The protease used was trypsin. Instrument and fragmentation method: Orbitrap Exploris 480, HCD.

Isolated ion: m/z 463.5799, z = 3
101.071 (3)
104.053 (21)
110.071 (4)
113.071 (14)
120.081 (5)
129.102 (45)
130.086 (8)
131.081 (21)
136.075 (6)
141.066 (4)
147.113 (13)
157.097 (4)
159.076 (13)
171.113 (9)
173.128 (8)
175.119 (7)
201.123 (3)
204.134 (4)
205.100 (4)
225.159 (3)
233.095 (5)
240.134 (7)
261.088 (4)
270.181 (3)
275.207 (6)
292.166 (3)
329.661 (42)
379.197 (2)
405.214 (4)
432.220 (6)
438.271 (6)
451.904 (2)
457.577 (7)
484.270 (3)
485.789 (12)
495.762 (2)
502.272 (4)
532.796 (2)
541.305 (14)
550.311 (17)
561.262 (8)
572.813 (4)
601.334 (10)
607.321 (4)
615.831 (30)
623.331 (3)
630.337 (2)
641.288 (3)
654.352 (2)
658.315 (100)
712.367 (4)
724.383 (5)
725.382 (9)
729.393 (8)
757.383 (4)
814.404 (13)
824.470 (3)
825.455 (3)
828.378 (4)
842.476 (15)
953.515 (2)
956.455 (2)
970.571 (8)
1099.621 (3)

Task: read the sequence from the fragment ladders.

Charge 3+ and m/z 463.5799 put the neutral mass of the precursor at 1387.718 Da.

y-ion series, C-terminus onward, starting at 19.018 (water plus a proton):
y1 147.113: +128.095 = K
y2 275.207: +128.094 = K
y3 438.271: +163.064 = Y
y4 601.334: +163.063 = Y
y5 729.393: +128.059 = Q
y6 842.476: +113.083 = L/I
y7 970.571: +128.095 = K
y8 1099.621: +129.050 = E
How far from the last y ion to MH+? 289.10 = a gap that fits C + W (order open)

Result: [289.10 Da]EKLQYYKK, incomplete where a mass is shown. Read L as L or I.

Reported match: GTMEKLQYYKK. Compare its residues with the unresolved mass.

289.10: GTM, 289.110 by calculation
The peptide's calculated mass is 1387.717 Da.

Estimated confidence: very high
Interpreted peaks: 147.113 = y1, 275.207 = y2, 438.271 = y3, 601.334 = y4, 729.393 = y5, 842.476 = y6, 970.571 = y7, 485.789 = y7^2, 1099.621 = y8, 550.311 = y8^2, 615.831 = y9^2, 159.076 = b2, 129.102 = y1-18, 130.086 = y1-17, 712.367 = y5-17, 825.455 = y6-17, 541.305 = y8-18^2, 607.321 = y9-17^2, 141.066 = b2-18, 131.081 = a2, 457.577 = parent-18^3, 405.214 = internal-LQY, 502.272 = internal-MEKL, 101.071 = Imm-Q, 104.053 = Imm-M, 136.075 = Imm-Y
Probably mixed in: LGVPEQER, 2+, precursor 464.25. Ions: 171.113 = b2, 175.119 = y1, 270.181 = b3, 432.220 = y3, 561.262 = y4, 658.315 = y5, 757.383 = y6, 814.404 = y7